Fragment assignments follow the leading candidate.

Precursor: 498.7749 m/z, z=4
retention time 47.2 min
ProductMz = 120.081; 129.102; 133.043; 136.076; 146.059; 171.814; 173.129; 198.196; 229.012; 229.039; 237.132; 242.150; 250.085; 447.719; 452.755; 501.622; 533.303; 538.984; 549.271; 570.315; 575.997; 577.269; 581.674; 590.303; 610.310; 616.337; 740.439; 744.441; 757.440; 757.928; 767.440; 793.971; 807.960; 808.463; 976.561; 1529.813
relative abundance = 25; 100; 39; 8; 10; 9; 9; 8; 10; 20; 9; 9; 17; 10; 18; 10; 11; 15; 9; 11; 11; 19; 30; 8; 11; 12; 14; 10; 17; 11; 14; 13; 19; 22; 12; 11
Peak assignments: 133.043 C(cam) immonium; 581.674 b15+++; 808.463 b14++ 13C; 807.960 b14++; 452.755 b8++; 250.085 y2; 538.984 b14+++; 767.440 b7
Leading candidate: KTVSTLHHVLQRTIQC[Carbamidomethyl]A (high, 90%)
Chemical formula: C85H146N28O25S
Calculated monoisotopic mass: 1991.0735 Da
Error: -1.5 ppm
Explained intensity: 29%
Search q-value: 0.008
Taxon: Homo sapiens
Precursor neutral mass: 1991.070 Da

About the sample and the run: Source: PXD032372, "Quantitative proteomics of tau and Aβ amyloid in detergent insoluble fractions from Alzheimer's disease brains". In terms of species, the sample is from Homo sapiens. Recorded for this sample: material: frontal cortex; clinical group: Alzheimer's disease. Digestion of the proteins employed Lys-N. Fragmentation by HCD; spectra measured on Orbitrap Eclipse.